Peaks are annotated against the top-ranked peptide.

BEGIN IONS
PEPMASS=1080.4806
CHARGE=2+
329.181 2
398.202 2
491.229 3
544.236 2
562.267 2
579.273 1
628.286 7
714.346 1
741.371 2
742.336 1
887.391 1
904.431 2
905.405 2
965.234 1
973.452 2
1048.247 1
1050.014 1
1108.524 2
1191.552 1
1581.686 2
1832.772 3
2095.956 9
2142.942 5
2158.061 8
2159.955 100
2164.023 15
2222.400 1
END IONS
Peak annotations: {"491.229": "y4", "628.286": "y5 +H", "741.371": "y6 +I", "904.431": "y7 +Y", "1108.524": "y9 +GF", "1581.686": "y12 +YYM[Oxidation]", "329.181": "b3 +SQL", "579.273": "b5 +SY", "742.336": "b6 +Y", "905.405": "b7 +Y", "1191.552": "y10-64", "398.202": "b4-18", "887.391": "b7-18", "714.346": "a6", "2159.955": "parent"}
Likeliest peptide: SQLSYYYM[Oxidation]GFYIHSC[Carbamidomethyl]PK (99%)
Elemental formula: C100H138N22O28S2 | Precursor error: -1.2 ppm | Bonds covered: 9 of 16 | Specificity: one end was not made by the enzyme | Order not shown by the fragments: S1-L3, S4-Y5, G9-F10, S14-K17

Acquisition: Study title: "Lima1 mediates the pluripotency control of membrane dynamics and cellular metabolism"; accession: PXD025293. Source species: Mus musculus. Sample details: treatment: proximity-dependent biotinylation of Lima1 interactors; extract: anti-biotin antibody enrichment of biotinylated peptides. Proteins were cut into peptides with trypsin. What were the spectra measured on? timsTOF Pro. Note that fragments of known charge are reported as if singly charged.